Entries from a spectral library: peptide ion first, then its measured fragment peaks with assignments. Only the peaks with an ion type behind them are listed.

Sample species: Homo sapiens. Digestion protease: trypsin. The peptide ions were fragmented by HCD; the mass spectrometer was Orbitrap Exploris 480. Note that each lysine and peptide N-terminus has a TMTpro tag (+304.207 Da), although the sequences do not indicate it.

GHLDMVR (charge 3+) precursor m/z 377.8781
110.071	100	imm. H
112.087	3	imm. R-NH3
158.093	5	y(1)-NH3
175.119	24	y(1)
219.080	3	int(DM-CO)
247.075	4	int(DM)
250.151	4	b(2)++
257.161	6	y(2)-NH3
274.188	2	y(2)
305.214	16	cleaved tag
334.241	3	a(1)
360.158	2	int(LDM)
362.236	29	b(1)
364.207	4	b(4)++
405.228	13	y(3)
471.299	6	a(2)
499.295	9	b(2)
520.255	15	y(4)
633.339	10	y(5)
Certainty: 0.99